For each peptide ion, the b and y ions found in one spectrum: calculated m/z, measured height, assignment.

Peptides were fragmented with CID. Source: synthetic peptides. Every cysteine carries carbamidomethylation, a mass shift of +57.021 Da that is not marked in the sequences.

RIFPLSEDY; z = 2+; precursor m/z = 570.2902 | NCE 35
182.081 = 180 <y1>
270.192 = 50 <b2>
297.108 = 310 <y2>
417.261 = 999 <b3>
422.240 = 30 <b7^2+>
426.151 = 90 <y3>
479.753 = 340 <b8^2+>
513.183 = 320 <y4>
514.314 = 110 <b4>
626.267 = 10 <y5>
627.398 = 430 <b5>
714.430 = 230 <b6>
723.320 = 929 <y6>
843.472 = 450 <b7>
870.388 = 80 <y7>
958.499 = 659 <b8>

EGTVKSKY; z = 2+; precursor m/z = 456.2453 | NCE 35
182.081 = 804 <y1>
187.071 = 37 <b2>
288.119 = 73 <b3>
310.176 = 110 <y2>
312.689 = 49 <y5^2+>
363.213 = 305 <y6^2+>
365.708 = 317 <b7^2+>
387.187 = 49 <b4>
391.724 = 999 <y7^2+>
397.208 = 426 <y3>
515.282 = 49 <b5>
525.303 = 597 <y4>
602.314 = 73 <b6>
624.372 = 231 <y5>
725.419 = 97 <y6>
730.409 = 767 <b7>
782.441 = 24 <y7>

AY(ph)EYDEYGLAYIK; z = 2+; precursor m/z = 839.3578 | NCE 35
260.197 = 90 <y2>
315.074 = 260 <b2>
423.260 = 410 <y3>
444.117 = 569 <b3>
494.297 = 539 <y4>
536.271 = 20 <y9^2+>
607.381 = 370 <y5>
617.803 = 10 <y10^2+>
664.403 = 899 <y6>
682.324 = 20 <y11^2+>
722.207 = 320 <b5>
803.839 = 60 <y12^2+>
827.466 = 699 <y7>
851.250 = 130 <b6>
956.509 = 509 <y8>
1014.313 = 420 <b7>
1071.536 = 999 <y9>
1184.418 = 440 <b9>
1234.599 = 599 <y10>
1255.455 = 460 <b10>
1363.642 = 420 <y11>
1418.519 = 260 <b11>
1531.603 = 260 <b12>

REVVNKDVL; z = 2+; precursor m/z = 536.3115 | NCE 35
231.170 = 30 <y2>
286.151 = 20 <b2>
363.716 = 70 <b6^2+>
385.219 = 70 <b3>
421.230 = 529 <b7^2+>
470.764 = 999 <b8^2+>
474.292 = 20 <y4>
484.288 = 170 <b4>
588.335 = 20 <y5>
598.331 = 140 <b5>
726.426 = 150 <b6>
841.453 = 100 <b7>

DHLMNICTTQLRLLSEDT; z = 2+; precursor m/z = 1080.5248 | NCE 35
366.177 = 180 <b3>
451.167 = 10 <y4>
497.218 = 70 <b4>
564.251 = 20 <y5>
588.317 = 10 <y10^2+>
611.261 = 110 <b5>
677.335 = 30 <y6>
718.856 = 30 <y12^2+>
724.345 = 280 <b6>
742.361 = 100 <b12^2+>
798.903 = 220 <b13^2+>
832.420 = 30 <y14^2+>
833.436 = 290 <y7>
855.445 = 380 <b14^2+>
884.375 = 100 <b7>
898.961 = 170 <b15^2+>
946.520 = 220 <y8>
954.482 = 200 <y16^2+>
963.482 = 360 <b16^2+>
985.423 = 90 <b8>
1020.996 = 999 <b17^2+>
1023.011 = 340 <y17^2+>
1086.471 = 20 <b9>
1175.627 = 140 <y10>
1214.529 = 110 <b10>
1276.674 = 150 <y11>
1327.613 = 160 <b11>
1436.705 = 480 <y12>
1483.714 = 80 <b12>
1549.789 = 140 <y13>
1596.798 = 40 <b13>
1663.832 = 220 <y14>
1709.883 = 40 <b14>
1794.872 = 190 <y15>
1796.915 = 10 <b15>
1907.957 = 130 <y16>

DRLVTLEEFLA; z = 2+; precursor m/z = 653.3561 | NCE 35
203.139 = 20 <y2>
350.207 = 20 <y3>
479.250 = 30 <y4>
484.288 = 70 <b4>
552.290 = 260 <b9^2+>
585.336 = 40 <b5>
595.843 = 60 <y10^2+>
608.293 = 50 <y5>
608.832 = 999 <b10^2+>
698.420 = 40 <b6>
721.377 = 20 <y6>
822.424 = 50 <y7>
827.462 = 70 <b7>
921.493 = 10 <y8>
956.505 = 60 <b8>
1103.573 = 170 <b9>

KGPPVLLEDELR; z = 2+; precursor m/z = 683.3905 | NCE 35
288.203 = 220 <y2>
417.246 = 160 <y3>
417.758 = 30 <b8^2+>
479.298 = 30 <b5>
532.273 = 80 <y4>
542.306 = 50 <y9^2+>
590.832 = 999 <y10^2+>
592.382 = 50 <b6>
619.343 = 60 <y11^2+>
661.315 = 100 <y5>
705.466 = 30 <b7>
774.399 = 160 <y6>
834.508 = 50 <b8>
887.483 = 170 <y7>
949.535 = 170 <b9>
986.552 = 50 <y8>
1078.578 = 200 <b10>
1083.604 = 220 <y9>
1180.657 = 50 <y10>
1191.662 = 30 <b11>
1237.679 = 230 <y11>

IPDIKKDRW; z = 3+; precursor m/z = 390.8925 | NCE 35
326.171 = 30 <b3>
423.253 = 100 <y6^2+>
480.767 = 100 <y7^2+>
529.293 = 999 <y8^2+>

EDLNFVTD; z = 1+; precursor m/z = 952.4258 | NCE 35
472.204 = 40 <b4>
481.229 = 40 <y4>
595.272 = 20 <y5>
619.272 = 270 <b5>
708.356 = 50 <y6>
718.341 = 999 <b6>
819.388 = 360 <b7>
823.383 = 20 <y7>

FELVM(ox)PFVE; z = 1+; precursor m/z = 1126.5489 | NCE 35
390.202 = 30 <b3>
489.271 = 10 <b4>
491.250 = 300 <y4>
636.306 = 300 <b5>
638.285 = 190 <y5>
733.359 = 40 <b6>
737.354 = 50 <y6>
850.438 = 90 <y7>
880.427 = 250 <b7>
979.480 = 999 <y8>

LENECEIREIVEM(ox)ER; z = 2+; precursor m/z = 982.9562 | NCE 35
304.162 = 24 <y2>
451.197 = 169 <y3>
486.219 = 24 <b4>
580.240 = 60 <y4>
587.264 = 24 <b9^2+>
595.814 = 144 <y9^2+>
643.806 = 24 <b10^2+>
646.250 = 36 <b5>
660.335 = 24 <y10^2+>
679.308 = 84 <y5>
693.340 = 48 <b11^2+>
740.350 = 566 <y11^2+>
757.861 = 108 <b12^2+>
775.293 = 84 <b6>
792.392 = 180 <y6>
804.871 = 36 <y12^2+>
831.379 = 60 <b13^2+>
861.893 = 999 <y13^2+>
888.377 = 36 <b7>
895.900 = 72 <b14^2+>
921.435 = 277 <y7>
926.414 = 72 <y14^2+>
1044.478 = 120 <b8>
1077.536 = 12 <y8>
1173.521 = 277 <b9>
1190.620 = 132 <y9>
1286.604 = 229 <b10>
1385.673 = 361 <b11>
1514.716 = 795 <b12>
1661.751 = 36 <b13>
1790.794 = 217 <b14>

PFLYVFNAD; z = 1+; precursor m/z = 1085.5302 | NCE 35
358.213 = 100 <b3>
466.193 = 40 <y4>
521.276 = 240 <b4>
565.262 = 50 <y5>
620.344 = 599 <b5>
728.325 = 120 <y6>
767.413 = 639 <b6>
841.409 = 60 <y7>
881.456 = 350 <b7>
952.493 = 999 <b8>